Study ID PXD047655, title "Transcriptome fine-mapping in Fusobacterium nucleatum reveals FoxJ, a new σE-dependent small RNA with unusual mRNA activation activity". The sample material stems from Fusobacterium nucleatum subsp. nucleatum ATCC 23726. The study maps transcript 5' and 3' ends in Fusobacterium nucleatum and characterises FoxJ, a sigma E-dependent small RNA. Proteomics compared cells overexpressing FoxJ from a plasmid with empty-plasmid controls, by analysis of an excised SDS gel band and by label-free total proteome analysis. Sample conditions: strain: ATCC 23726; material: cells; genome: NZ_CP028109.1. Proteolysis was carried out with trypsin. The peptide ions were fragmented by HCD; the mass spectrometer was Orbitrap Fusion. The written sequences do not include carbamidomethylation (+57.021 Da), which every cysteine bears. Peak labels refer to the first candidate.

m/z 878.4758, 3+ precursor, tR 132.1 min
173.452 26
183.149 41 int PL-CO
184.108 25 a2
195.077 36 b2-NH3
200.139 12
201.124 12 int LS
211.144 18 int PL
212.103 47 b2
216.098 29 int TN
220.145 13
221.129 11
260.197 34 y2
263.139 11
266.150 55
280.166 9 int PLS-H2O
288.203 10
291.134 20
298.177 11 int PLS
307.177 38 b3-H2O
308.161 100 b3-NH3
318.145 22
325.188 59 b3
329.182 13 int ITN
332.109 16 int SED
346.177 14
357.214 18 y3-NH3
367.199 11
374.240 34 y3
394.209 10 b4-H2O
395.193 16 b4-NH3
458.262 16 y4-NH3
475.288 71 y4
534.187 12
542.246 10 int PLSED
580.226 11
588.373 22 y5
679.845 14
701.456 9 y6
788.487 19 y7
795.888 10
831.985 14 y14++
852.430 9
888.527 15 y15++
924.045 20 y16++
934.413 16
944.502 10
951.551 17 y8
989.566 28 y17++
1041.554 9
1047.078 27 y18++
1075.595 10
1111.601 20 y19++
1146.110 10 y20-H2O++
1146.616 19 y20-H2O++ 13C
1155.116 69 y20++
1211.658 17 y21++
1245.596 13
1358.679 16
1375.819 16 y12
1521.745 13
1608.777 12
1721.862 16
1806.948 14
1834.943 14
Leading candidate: NPLSEDMAIMRPTLLYSLITNIK
Posterior probability: 0.99
Monoisotopic mass: 2632.3968 Da
Intensity explained: 71%
Bonds covered: 16 of 22
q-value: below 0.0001
Protein match: Phenylalanine--tRNA ligase beta subunit (pheT, D5RE82)